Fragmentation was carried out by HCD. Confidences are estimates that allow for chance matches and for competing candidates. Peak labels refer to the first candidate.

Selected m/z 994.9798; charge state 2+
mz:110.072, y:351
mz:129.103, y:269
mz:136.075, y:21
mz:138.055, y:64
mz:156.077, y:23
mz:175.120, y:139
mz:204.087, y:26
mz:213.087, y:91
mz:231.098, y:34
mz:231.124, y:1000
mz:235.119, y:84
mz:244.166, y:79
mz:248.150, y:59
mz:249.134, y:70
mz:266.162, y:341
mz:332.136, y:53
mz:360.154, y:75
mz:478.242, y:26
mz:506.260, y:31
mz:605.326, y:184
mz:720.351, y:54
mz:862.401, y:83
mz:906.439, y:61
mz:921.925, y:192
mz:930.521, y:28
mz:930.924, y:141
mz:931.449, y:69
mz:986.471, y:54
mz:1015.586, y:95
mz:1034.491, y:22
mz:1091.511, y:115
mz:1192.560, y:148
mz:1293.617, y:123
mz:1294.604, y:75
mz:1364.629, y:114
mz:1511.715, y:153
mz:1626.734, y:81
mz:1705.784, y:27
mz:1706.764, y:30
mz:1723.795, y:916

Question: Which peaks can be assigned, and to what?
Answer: 110.072 = H immonium | 175.120 = y1 | 213.087 = int. PD | 231.098 = int. TE | 235.119 = int. HP | 248.150 = b2-H2O | 249.134 = b2-NH3 | 266.162 = b2 | 360.154 = int. PDF | 478.242 = b4 | 506.260 = y4 | 605.326 = y5 | 720.351 = y6 | 862.401 = y15²⁺ | 906.439 = y7 | 921.925 = y16-H2O²⁺ | 930.924 = y16²⁺ | 986.471 = prec-NH3²⁺ | 1034.491 = y8 | 1091.511 = y9 | 1192.560 = y10 | 1293.617 = y11 | 1364.629 = y12 | 1511.715 = y13 | 1626.734 = y14 | 1705.784 = y15-H2O | 1706.764 = y15-NH3 | 1723.795 = y15

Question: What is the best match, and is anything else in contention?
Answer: {"KHPDFATTGQWDVTTER": "firm"}

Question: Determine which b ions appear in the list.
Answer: b2 and b4.